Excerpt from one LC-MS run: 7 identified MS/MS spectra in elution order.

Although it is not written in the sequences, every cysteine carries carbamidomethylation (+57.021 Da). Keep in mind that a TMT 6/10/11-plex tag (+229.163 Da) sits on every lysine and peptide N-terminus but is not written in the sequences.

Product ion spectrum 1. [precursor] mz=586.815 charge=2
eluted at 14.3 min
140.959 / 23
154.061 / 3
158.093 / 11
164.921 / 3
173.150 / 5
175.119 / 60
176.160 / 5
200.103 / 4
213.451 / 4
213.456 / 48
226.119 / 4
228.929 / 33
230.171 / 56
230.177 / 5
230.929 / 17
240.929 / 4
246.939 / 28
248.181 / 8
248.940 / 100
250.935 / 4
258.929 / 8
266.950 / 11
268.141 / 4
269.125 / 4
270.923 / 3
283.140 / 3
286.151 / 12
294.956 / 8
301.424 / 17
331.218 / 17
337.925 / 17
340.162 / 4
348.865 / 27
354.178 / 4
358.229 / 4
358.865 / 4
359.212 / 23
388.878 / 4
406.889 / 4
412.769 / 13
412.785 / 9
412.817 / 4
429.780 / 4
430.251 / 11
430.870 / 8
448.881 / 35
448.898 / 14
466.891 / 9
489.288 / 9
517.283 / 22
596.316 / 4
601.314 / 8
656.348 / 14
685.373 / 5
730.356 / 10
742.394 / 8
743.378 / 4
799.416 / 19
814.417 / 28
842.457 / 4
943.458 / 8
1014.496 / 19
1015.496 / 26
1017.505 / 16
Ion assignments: 175.119 [y1+], 656.348 [y7+], 743.378 [y8+], 814.417 [y9+], 359.212 [b1+], 430.251 [b2+], 517.283 [b3+], 685.373 [b5+], 742.394 [b6+], 799.416 [b7+], 158.093 [y1-NH3+], 286.151 [y2-NH3+], 331.218 [a1+], 489.288 [a3+], 226.119 [internal PAG], 283.140 [internal PAGG], 354.178 [internal PAGGA], 230.171 [tag ion]
Peptide: EASPAGGAQR, confident, 99%

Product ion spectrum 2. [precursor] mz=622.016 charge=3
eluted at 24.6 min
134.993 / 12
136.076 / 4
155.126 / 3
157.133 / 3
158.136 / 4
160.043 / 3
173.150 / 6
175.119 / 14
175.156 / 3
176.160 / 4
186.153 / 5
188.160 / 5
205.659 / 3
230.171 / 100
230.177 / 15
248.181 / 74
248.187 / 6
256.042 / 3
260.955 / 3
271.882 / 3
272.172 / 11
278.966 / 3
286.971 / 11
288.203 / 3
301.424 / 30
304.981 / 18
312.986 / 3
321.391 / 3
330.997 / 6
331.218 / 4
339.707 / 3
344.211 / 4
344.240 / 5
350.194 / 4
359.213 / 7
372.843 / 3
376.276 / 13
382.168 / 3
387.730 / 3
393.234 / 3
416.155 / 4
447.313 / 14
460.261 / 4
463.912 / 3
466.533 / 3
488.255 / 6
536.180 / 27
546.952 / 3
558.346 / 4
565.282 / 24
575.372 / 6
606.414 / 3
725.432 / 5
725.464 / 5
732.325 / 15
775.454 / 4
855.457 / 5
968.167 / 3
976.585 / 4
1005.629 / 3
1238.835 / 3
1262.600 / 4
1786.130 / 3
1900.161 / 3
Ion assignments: 376.276 [y1+], 447.313 [y2+], 575.372 [y3+], 775.454 [y5+], 359.213 [b1+], 488.255 [b2+], 732.325 [b4+], 558.346 [y3-NH3+], 331.218 [a1+], 460.261 [a2+], 230.171 [tag ion]
Peptide: EEEDKAEQAK, fairly confident, 90%

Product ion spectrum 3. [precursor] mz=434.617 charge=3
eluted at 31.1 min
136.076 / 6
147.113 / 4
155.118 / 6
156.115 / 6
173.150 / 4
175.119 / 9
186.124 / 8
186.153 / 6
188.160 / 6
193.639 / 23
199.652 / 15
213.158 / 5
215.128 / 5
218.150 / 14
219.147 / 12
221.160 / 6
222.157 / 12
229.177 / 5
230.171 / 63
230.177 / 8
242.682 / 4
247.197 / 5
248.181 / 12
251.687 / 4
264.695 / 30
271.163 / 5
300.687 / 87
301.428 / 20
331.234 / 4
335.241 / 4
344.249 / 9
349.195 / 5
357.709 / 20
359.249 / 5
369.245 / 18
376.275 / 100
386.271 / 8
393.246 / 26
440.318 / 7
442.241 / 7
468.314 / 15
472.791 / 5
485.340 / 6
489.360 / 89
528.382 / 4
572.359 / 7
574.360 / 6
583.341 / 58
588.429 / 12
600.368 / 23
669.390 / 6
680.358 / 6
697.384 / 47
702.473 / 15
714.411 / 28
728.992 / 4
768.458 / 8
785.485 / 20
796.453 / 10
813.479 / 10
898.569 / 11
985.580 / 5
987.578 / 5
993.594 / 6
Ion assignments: 376.275 [y1+], 489.360 [y2+], 588.429 [y3+], 702.473 [y4+], 386.271 [b1+], 193.639 [b1++], 485.340 [b2+], 600.368 [b3+], 300.687 [b3++], 714.411 [b4+], 357.709 [b4++], 813.479 [b5+], 359.249 [y1-NH3+], 468.314 [b2-NH3+], 583.341 [b3-NH3+], 697.384 [b4-NH3+], 349.195 [b4-NH3++], 796.453 [b5-NH3+], 785.485 [a5+], 230.171 [tag ion]
Peptide: RVDNVLK, confident, 99%

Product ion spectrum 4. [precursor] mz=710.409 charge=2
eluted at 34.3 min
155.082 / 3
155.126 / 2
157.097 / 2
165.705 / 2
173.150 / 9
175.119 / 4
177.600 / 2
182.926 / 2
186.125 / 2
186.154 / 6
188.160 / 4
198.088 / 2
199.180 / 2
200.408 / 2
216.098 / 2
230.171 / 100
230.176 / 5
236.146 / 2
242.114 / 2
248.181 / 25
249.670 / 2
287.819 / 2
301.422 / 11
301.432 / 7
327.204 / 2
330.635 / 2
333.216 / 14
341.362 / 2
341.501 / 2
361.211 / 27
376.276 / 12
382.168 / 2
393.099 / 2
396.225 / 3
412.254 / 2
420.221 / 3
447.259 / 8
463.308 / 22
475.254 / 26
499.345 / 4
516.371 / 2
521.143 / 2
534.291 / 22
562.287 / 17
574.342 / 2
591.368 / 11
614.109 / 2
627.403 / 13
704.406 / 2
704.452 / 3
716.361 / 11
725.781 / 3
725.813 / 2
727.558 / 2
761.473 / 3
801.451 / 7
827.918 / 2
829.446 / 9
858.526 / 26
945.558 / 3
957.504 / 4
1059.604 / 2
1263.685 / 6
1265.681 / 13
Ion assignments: 376.276 [y1+], 463.308 [y2+], 591.368 [y3+], 704.452 [y4+], 761.473 [y5+], 858.526 [y6+], 945.558 [y7+], 1059.604 [y8+], 361.211 [b1+], 475.254 [b2+], 562.287 [b3+], 716.361 [b5+], 829.446 [b6+], 957.504 [b7+], 574.342 [y3-NH3+], 333.216 [a1+], 447.259 [a2+], 534.291 [a3+], 801.451 [a6+], 155.082 [internal PG], 198.088 [internal QS-H2O], 216.098 [internal QS], 242.114 [internal SPG], 396.225 [internal PGLQ], 230.171 [tag ion]
Peptide: MNSPGLQSK, confident, 99%

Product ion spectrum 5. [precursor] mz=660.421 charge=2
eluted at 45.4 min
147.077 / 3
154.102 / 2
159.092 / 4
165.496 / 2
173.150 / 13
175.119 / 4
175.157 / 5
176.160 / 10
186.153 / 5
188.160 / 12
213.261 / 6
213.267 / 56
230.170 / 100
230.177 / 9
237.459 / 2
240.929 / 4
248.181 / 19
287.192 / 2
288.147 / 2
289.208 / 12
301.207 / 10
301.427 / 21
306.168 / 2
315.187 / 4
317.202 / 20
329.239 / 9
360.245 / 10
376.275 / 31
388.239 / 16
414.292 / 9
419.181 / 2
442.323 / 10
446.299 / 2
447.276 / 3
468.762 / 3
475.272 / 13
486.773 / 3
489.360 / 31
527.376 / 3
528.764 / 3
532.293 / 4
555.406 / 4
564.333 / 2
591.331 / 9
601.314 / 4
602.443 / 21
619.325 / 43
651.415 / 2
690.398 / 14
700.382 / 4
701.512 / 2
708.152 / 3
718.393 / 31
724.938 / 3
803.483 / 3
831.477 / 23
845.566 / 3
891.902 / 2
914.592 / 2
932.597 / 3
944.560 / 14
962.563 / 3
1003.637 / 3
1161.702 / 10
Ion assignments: 376.275 [y1+], 489.360 [y2+], 602.443 [y3+], 701.512 [y4+], 845.566 [y6+], 932.597 [y7+], 1003.637 [y8+], 317.202 [b1+], 388.239 [b2+], 475.272 [b3+], 532.293 [b4+], 619.325 [b5+], 718.393 [b6+], 831.477 [b7+], 944.560 [b8+], 914.592 [y7-H2O+], 601.314 [b5-H2O+], 700.382 [b6-H2O+], 289.208 [a1+], 360.245 [a2+], 447.276 [a3+], 591.331 [a5+], 690.398 [a6+], 803.483 [a7+], 651.415 [p-H2O++], 230.170 [tag ion]
Peptide: SASGSVILK, confident, 99%

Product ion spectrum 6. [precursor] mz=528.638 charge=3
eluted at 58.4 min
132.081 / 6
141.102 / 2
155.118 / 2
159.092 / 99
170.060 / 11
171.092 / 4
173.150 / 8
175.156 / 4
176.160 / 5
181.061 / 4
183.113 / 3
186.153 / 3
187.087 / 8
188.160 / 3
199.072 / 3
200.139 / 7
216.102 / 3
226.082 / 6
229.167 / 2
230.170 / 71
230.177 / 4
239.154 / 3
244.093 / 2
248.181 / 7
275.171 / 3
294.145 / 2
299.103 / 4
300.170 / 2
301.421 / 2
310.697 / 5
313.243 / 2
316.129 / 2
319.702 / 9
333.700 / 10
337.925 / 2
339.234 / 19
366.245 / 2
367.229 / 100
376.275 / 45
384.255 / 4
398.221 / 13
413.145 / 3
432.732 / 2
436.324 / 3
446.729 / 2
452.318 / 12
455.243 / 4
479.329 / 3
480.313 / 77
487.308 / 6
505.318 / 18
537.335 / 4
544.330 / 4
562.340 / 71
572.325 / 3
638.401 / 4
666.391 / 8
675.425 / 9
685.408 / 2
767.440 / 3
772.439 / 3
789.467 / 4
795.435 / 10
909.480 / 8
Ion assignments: 376.275 [y1+], 505.318 [y2+], 562.340 [y3+], 675.425 [y4+], 789.467 [y5+], 367.229 [b1+], 480.313 [b2+], 666.391 [b3+], 333.700 [b3++], 795.435 [b4+], 398.221 [b4++], 909.480 [b5+], 455.243 [b5++], 487.308 [y2-H2O+], 544.330 [y3-H2O+], 772.439 [y5-NH3+], 446.729 [b5-NH3++], 339.234 [a1+], 452.318 [a2+], 638.401 [a3+], 767.440 [a4+], 226.082 [internal EN-H2O], 244.093 [internal EN], 300.170 [internal LW], 316.129 [internal WE], 159.092 [immonium W], 230.170 [tag ion]
Peptide: HLWENLGEK, confident, 99%

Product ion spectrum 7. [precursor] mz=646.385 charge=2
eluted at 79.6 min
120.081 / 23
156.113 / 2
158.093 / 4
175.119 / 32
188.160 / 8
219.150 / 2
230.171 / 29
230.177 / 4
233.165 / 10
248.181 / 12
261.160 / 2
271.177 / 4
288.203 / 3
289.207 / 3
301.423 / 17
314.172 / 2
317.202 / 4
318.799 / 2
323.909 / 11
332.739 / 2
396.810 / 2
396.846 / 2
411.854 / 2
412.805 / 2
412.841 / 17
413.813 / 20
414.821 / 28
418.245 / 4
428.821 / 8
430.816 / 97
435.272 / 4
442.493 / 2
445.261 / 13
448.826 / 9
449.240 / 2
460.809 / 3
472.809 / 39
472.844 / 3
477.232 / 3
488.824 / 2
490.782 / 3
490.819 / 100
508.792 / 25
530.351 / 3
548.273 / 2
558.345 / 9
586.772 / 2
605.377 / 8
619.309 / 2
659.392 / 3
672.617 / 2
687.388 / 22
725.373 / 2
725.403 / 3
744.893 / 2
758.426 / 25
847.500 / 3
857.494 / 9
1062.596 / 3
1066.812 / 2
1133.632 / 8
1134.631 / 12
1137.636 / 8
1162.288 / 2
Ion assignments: 175.119 [y1+], 288.203 [y2+], 435.272 [y3+], 605.377 [y5+], 847.500 [y7+], 317.202 [b1+], 445.261 [b2+], 558.345 [b3+], 687.388 [b4+], 758.426 [b5+], 857.494 [b6+], 158.093 [y1-NH3+], 271.177 [y2-NH3+], 418.245 [y3-NH3+], 289.207 [a1+], 530.351 [a3+], 659.392 [a4+], 314.172 [internal LEA], 120.081 [immonium F], 230.171 [tag ion]
Peptide: SQLEAVFLR, confident, 99%

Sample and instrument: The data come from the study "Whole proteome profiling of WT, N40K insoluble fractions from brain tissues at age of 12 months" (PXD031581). Organism of origin: Mus musculus. Insoluble proteome of hippocampus from 12-month-old wild-type and N40K transgenic mice (splicing-related Alzheimer's disease model) was profiled to find protein changes in insoluble fractions. Samples were TMT-multiplexed and fractionated by basic pH reverse-phase chromatography before LC-MS/MS. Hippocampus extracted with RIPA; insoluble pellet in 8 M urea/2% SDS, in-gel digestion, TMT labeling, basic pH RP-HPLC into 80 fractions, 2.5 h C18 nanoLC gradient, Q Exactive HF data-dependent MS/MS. The sample: run type: fraction series; material: hippocampus; time: 12 months of age; extract: RIPA-insoluble fraction (8 M urea, 2% SDS); tmt mix: wild type and N40K transgenic; fraction: 15. Enzymatic digestion was performed using trypsin. Measured on Q Exactive HF (HCD).